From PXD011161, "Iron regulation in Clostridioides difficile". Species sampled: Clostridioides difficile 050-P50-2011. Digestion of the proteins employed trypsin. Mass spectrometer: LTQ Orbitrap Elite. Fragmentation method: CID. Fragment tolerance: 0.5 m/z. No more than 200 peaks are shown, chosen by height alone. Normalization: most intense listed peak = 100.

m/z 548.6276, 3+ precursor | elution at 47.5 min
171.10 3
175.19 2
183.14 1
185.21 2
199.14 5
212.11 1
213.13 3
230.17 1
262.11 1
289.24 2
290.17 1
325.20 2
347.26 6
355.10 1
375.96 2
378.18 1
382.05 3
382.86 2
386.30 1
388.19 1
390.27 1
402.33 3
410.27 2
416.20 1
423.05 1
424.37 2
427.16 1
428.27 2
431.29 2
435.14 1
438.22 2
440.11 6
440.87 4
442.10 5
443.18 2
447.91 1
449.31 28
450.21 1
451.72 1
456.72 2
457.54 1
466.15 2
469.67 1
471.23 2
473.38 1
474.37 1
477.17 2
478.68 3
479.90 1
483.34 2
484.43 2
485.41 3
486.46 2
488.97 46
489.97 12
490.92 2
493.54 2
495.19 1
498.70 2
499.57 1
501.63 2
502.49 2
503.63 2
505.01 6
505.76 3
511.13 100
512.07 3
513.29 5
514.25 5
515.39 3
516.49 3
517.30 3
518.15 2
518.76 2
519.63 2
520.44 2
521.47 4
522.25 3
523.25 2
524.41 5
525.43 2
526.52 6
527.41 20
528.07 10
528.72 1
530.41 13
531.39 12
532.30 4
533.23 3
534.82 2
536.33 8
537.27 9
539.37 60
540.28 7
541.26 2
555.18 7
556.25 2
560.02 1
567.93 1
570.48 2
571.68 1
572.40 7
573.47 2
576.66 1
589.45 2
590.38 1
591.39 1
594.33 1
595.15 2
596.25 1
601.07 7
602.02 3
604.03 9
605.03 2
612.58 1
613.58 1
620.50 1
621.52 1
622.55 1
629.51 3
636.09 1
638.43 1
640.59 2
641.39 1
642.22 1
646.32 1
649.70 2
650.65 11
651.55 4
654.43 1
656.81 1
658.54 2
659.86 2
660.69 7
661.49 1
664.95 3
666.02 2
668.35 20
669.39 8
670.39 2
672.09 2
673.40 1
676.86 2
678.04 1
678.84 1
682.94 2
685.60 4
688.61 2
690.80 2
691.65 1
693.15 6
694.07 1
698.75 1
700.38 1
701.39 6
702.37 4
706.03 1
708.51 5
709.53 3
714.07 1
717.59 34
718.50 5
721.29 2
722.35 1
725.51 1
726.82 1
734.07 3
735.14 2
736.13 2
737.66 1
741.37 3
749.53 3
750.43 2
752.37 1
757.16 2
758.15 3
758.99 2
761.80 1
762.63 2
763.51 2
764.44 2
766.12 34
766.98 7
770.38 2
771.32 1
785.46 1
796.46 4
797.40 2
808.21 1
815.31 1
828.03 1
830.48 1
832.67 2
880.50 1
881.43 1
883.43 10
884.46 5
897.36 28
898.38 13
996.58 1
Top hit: LPNLDDM(+15.99)KEGIIAAK
Match probability: 99%
PTMs: oxidation on M7
Calculated mass: 1642.8600 Da
Precursor mass error: +0.6 ppm
Share of listed intensity explained: 31%
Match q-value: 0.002
From protein: Phosphomethylpyrimidine synthase (thiC, Q186R0)
Order not fixed by the main ion series: N3-L4, M7-K8, G10-I11, A13-K15
Interpreted peaks: 289.24 is y3+, 402.33 is y4+, 438.22 is b4+, 488.97 is y9++, 511.13 is y14+++, 572.40 is y6+, 573.47 is y6+ iso1, 604.03 is y11++, 668.35 is b6+, 669.39 is b6+ iso1, 701.39 is y7+, 702.37 is y7+ iso1, 717.59 is y13++, 766.12 is y14++